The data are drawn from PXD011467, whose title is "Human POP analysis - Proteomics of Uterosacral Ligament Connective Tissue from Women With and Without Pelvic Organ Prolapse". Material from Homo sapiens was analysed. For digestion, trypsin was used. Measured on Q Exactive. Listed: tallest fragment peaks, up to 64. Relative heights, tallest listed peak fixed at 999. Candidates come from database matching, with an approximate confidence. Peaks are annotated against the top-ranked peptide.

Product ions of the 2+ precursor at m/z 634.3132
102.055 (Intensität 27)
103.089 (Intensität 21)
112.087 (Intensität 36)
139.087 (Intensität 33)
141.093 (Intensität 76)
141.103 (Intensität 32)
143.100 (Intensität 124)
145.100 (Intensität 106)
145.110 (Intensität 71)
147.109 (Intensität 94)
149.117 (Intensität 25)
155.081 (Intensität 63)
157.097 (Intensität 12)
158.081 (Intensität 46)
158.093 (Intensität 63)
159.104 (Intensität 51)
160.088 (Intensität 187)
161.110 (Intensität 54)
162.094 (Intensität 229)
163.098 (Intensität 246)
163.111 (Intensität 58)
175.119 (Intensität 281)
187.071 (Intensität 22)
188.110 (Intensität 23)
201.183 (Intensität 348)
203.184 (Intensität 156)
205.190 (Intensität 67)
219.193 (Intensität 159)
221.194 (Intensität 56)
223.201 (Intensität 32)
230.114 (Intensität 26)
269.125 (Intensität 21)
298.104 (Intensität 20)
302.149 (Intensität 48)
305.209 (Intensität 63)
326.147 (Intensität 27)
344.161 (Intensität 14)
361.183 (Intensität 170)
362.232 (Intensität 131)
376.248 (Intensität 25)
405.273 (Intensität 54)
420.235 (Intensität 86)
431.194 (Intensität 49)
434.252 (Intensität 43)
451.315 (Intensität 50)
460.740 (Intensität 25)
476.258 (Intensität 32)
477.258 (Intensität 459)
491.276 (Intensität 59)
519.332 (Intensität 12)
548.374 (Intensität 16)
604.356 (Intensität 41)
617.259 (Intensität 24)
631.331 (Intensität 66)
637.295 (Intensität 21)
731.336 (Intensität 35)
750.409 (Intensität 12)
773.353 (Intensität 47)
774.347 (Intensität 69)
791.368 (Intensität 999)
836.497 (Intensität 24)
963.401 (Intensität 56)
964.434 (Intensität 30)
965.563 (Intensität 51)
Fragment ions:
mz,ion
175.119,y1 +R
361.183,y3 +GE
637.295,y5 +FE
791.368,y7 +PG
362.232,b1 +[+304.2054]-G
477.258,b2 +D
631.331,b4 +PG
158.093,y1-NH3
344.161,y3-NH3
773.353,y7-H2O
774.347,y7-NH3
155.081,internal-PG
187.071,internal-EG
302.149,internal-PGF
431.194,internal-PGFE
617.259,internal-PGFEGE
102.055,imm E
112.087,imm R-NH3
Match: [+304.2054]-GDPGFEGER
Match confidence: 95%
Close rivals: none in contention
Modified residues: an iTRAQ 8-plex tag on the N-terminus
Molecular formula: C47[13C]7H82N15[15N]O19
Calculated mass: 1266.6147 Da
Error: -2.3 ppm
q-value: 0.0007
Protein match: Collagen alpha-1(VI) chain (COL6A1, P12109)
Organism: Homo sapiens
Precursor neutral mass: 1266.612 Da